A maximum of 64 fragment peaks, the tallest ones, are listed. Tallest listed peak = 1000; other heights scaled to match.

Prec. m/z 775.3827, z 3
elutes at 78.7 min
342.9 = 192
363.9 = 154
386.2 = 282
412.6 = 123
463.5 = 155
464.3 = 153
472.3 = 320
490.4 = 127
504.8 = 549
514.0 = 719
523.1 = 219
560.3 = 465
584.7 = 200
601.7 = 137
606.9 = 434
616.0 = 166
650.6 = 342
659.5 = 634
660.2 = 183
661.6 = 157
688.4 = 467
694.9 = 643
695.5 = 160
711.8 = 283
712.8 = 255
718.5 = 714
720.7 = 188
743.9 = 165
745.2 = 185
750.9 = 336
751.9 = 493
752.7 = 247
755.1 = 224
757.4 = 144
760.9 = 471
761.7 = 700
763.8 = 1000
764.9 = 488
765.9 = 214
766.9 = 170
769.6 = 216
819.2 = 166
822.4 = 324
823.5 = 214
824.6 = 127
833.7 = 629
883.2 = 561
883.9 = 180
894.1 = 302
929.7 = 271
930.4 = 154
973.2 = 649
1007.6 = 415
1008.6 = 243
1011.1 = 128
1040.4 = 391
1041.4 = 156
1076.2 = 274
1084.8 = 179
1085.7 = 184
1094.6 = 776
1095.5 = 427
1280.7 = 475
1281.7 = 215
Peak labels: 1094.6 (y11), 659.5 (y7 or b9++), 833.7 (b12++), 883.2 (b13++), 751.9 (b11++), 1280.7 (y12), 560.3 (y6), 1095.5 (y11 iso1), 1007.6 (y10), 1040.4 (b17++), 822.4 (y8), 472.3 (b6++ or b2-H2O), 386.2 (b4++), 1008.6 (y10 iso1), 769.6 (p-H2O+++), 1281.7 (y12 iso1), 823.5 (y8 iso1), 342.9 (b3++), 616.0 (b8++), 490.4 (b2)
Ranking:
#1 [TMTpro]-NAH[Carbamidomethyl]SATTWSGQYVGGAEAR (90%)
Theoretical neutral mass: 2323.1266 Da
Precursor error: -0.1 ppm
Intensity explained: 36%
Source protein: Streptavidin (P22629)
Species: Streptomyces avidinii
Precursor neutral mass: 2323.126 Da

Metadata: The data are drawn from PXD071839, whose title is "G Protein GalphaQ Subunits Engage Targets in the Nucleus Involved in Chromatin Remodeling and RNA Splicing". Sample species: Homo sapiens. Sample conditions: strain: HEK293A; material: cells; extract: streptavidin pulldown of biotinylated proteins; multiplexed conditions: Galphaq(Q209L)-TurboID, Galphaq(wild type)-TurboID, TurboID-CaaX control. Proteolytic enzyme: trypsin. Precursors were fragmented using CID; instrument: Orbitrap Fusion. Fragment masses are of low resolution, good to about 0.5 m/z.